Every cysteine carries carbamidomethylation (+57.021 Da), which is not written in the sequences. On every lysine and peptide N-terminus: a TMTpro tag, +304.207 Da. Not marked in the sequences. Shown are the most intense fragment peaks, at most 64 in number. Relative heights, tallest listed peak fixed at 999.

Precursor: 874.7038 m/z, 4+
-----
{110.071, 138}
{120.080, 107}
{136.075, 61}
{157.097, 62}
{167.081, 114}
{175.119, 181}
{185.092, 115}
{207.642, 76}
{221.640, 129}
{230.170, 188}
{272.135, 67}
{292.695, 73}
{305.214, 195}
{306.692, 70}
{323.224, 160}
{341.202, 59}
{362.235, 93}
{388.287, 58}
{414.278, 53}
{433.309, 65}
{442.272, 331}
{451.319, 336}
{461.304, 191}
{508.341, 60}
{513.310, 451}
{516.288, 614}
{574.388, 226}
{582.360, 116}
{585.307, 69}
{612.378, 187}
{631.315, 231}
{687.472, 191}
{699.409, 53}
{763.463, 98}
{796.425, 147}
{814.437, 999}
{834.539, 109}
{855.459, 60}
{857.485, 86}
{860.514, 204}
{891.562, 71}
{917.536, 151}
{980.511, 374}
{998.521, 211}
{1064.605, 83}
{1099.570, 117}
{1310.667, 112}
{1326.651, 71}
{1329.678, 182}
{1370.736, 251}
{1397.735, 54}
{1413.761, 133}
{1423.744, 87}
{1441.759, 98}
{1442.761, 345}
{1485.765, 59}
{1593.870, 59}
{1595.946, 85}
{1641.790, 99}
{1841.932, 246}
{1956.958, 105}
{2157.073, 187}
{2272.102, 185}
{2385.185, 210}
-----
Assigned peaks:
ion	m/z
y1 +R	175.119
y4 +NIN	516.288
y5 +N[Deamidated]	631.315
y7 +LI	857.485
y11	1370.736
y12 +D	1485.765
y15 +LNE	1841.932
y16 +D	1956.958
y18 +SL	2157.073
y19 +D	2272.102
y20 +L	2385.185
b1 +H	442.272
b1^2+	221.640
b2 +A	513.310
b3 +V	612.378
b3^2+	306.692
b4 +S	699.409
b5 +D	814.437
b7 +PS	998.521
y2-17	272.135
b4-18^2+	341.202
b5-18	796.425
b7-18	980.511
a1	414.278
internal PS-28	157.097
internal PS-18	167.081
internal PS	185.092
Imm-H	110.071
intact tag	305.214
Likeliest peptide: HAVSDPSILDSLDLNEDEREVLIN[Deamidated]NINR (0.98)
PTMs: deamidation on N24
Chemical formula: C142[13C]7H244N40[15N]2O54
Mass error: +1.4 ppm
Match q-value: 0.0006
From protein: Eukaryotic translation initiation factor 2 subunit 1 (Eif2s1, Q6ZWX6)
Species: Mus musculus

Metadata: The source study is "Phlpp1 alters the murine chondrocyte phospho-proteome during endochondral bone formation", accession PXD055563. Taxon: Mus musculus. Recorded for this sample: material: chondrocytes; extract: total protein (unenriched); fraction: 01. enzyme=trypsin. MS/MS acquired on Orbitrap Fusion Lumos.